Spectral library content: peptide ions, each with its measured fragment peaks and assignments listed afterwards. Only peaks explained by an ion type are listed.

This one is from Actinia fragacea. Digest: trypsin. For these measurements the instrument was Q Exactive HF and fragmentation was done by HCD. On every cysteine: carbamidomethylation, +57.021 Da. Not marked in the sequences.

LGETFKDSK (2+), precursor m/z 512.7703
101.11 5 [Imm-K]
102.06 22 [Imm-E]
120.08 5 [Imm-F]
129.10 63 [y1-H2O]
130.09 12 [y1-NH3]
143.12 15 [a2]
147.11 20 [y1]
159.08 7 [int GE-CO]
171.11 44 [b2]
187.07 13 [int GE]
216.13 12 [y2-H2O]
234.15 100 [y2]
244.13 5 [int KD]
270.11 5 [int GET-H2O]
276.17 10 [int FK]
288.12 11 [int GET]
300.16 11 [b3]
349.17 15 [y3]
363.19 5 [y6^2]
391.20 6 [int FKD]
401.20 5 [b4]
418.71 11 [y7-H2O^2]
427.72 5 [y7^2]
447.22 7 [y8-H2O^2]
456.23 26 [y8^2]
459.26 5 [y4-H2O]
477.27 17 [y4]
492.24 10 [int TFKD]
503.76 5 [precursor-H2O^2]
624.33 23 [y5]
707.37 5 [y6-H2O]
725.38 38 [y6]
773.38 11 [b7-H2O]
791.39 26 [b7]
836.41 5 [y7-H2O]
854.43 17 [y7]
893.44 13 [y8-H2O]
911.45 63 [y8]
P(correct): 0.99

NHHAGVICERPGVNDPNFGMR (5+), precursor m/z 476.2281
102.06 12 [Imm-E]
104.05 17 [Imm-M]
110.07 19 [Imm-H]
120.08 100 [Imm-F]
133.04 16 [Imm-C(cam)]
158.09 13 [y1-NH3]
175.12 45 [y1]
212.10 26 [int PN]
235.08 12 [b2-NH3]
252.11 45 [b2]
259.12 17 [b5^2]
306.16 18 [y2]
308.65 23 [b6^2]
346.15 9 [y3-NH3]
352.66 24 [y6-NH3^2]
361.18 23 [y6^2]
363.18 84 [y3]
365.19 23 [b7^2]
371.15 11 [b3-H2O]
389.17 23 [b3]
443.55 17 [b12^3]
460.21 11 [b4]
483.22 10 [int PGVND]
510.25 81 [y4]
517.23 26 [b5]
588.30 10 [a6]
607.26 48 [y5-NH3]
616.30 66 [b6]
624.29 32 [y5]
664.82 30 [b12^2]
704.31 39 [y6-NH3]
714.35 22 [b13^2]
721.34 11 [y6]
729.38 15 [b7]
771.37 13 [b14^2]
828.89 21 [b15^2]
P(correct): 0.99